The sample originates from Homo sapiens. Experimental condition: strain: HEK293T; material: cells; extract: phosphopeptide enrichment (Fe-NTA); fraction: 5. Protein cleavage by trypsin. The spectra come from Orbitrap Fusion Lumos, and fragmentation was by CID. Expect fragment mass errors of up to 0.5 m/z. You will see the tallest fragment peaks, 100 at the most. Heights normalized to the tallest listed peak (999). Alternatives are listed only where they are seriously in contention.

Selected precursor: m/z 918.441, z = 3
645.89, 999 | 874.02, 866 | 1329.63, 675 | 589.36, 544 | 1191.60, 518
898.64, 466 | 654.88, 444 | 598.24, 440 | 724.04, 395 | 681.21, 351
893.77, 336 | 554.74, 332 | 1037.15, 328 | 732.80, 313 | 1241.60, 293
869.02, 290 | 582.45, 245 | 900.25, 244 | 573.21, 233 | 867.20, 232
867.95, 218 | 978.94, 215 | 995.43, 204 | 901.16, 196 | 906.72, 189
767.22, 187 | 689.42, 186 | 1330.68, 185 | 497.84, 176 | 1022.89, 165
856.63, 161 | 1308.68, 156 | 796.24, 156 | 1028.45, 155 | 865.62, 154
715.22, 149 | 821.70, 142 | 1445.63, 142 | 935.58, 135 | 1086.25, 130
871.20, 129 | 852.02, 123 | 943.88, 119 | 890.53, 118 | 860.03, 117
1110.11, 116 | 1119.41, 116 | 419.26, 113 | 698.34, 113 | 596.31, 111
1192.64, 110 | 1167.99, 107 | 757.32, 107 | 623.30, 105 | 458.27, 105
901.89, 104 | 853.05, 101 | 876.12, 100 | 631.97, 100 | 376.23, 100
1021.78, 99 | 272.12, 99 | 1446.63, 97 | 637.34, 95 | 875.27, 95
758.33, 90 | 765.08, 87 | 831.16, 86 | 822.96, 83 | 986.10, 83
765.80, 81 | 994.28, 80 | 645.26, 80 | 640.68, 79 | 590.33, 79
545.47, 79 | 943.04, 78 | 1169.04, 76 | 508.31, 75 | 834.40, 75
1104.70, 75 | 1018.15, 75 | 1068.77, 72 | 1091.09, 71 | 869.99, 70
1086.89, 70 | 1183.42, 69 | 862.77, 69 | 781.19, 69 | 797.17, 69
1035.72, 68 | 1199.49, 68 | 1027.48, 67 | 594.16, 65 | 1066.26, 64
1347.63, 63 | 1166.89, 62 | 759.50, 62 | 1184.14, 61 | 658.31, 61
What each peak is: 272.12 y2+, 419.26 y3+, 458.27 b2+, 497.84 b7++, 554.74 b8++, 573.21 b3+, 582.45 y4+, 596.31 y10++, 598.24 b9++, 654.88 b10++, 681.21 y5+, 689.42 b11-H2O++, 698.34 b11++, 732.80 b12-H3PO4++, 767.22 b5+, 781.19 b13-H3PO4++, 796.24 y6+, 797.17 y6+ 13C, 831.16 b14-H3PO4++ or y15-H3PO4++, 867.20 y7+, 943.88 b15++, 995.43 y8+, 1037.15 b17++, 1091.09 y19++, 1167.99 b19++, 1191.60 y10+, 1241.60 b20++, 1308.68 b10+, 1347.63 y12-H3PO4+, 1445.63 y12+, 1446.63 y12+ 13C
Leading candidate: [TMT6plex]-LDDGHLNNSLSS[Phospho]PVQADVYFPR
Match probability: 0.90
Other possibilities: [TMT6plex]-LDDGHLNNSLS[Phospho]SPVQADVYFPR, 0.10
Same sequence; the site is what is uncertain.
Molecular formula: C115[13C]4H183N31[15N]O41P; Theoretical neutral mass: 2752.3061 Da; Cleavages seen: 16 of 21; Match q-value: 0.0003; From protein: Galectin-related protein (LGALSL, Q3ZCW2); Residues: 14-35; Species: Homo sapiens; Neutral mass: 2752.301 Da